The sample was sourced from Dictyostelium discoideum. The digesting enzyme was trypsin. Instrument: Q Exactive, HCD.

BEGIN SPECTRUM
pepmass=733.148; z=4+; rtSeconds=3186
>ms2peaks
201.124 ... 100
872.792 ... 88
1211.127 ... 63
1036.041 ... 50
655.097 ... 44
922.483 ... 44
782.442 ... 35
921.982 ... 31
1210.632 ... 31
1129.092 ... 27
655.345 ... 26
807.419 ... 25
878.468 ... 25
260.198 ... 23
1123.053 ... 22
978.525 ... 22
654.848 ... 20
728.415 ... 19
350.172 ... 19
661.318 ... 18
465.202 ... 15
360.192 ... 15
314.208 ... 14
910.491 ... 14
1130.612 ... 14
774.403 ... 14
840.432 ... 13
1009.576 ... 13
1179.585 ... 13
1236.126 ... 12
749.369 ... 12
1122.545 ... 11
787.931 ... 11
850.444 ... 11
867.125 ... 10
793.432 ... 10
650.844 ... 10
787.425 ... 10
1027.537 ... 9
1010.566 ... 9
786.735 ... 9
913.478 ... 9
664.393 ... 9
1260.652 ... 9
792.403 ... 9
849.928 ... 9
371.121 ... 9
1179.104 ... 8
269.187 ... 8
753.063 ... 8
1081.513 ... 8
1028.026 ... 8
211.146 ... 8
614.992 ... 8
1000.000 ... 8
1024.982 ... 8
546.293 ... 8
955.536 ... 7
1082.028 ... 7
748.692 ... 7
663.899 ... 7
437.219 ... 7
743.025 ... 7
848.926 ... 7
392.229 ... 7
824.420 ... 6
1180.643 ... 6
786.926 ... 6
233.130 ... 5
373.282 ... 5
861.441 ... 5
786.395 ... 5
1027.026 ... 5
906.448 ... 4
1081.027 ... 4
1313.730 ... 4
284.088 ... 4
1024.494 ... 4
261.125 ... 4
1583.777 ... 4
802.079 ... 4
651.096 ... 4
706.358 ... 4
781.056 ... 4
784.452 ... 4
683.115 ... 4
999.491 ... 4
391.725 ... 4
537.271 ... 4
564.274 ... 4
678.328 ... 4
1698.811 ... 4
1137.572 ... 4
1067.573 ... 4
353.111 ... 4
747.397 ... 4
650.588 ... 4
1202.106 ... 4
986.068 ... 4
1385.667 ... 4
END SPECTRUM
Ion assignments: y2 +LK at 260.20, y3 +I at 373.28, y11++ at 663.90, y12++ +E at 728.42, y15++ +GNE at 878.47, y16++ +S at 921.98, y16+++ at 614.99, y17++ +L at 978.53, y18++ +D at 1036.04, y19++ +K(+58.01) at 1129.09, y19+++ at 753.06, y20++ +Y at 1210.63, y20+++ at 807.42, y22+++ +PV at 872.79, y22++++ at 654.85, y23+++ +L at 910.49, y23++++ at 683.12, b2 +SL at 201.12, b3 +L at 314.21, y16-NH3++ at 913.48, y18-H2O++ at 1027.03, y20-NH3++ at 1202.11, b18-H2O++ at 1027.54, b18-NH3++ at 1028.03, int LP at 211.15, int YK(+58.01) at 350.17, int PVY at 360.19, int YK(+58.01)D at 465.20, int PVYK(+58.01) at 546.29, int PVYK(+58.01)D at 661.32, int PVYK(+58.01)DL at 774.40, y22++++ isotope at 655.10, y22++++ 2nd isotope at 655.35, y16++ isotope at 922.48, y20++ isotope at 1211.13
Top hit: SLLPVYK(+58.01)DLSGNEESKRPENLEILK, likely, 75%; else anything else, long shot, 25%
Precursor neutral mass: 2928.563 Da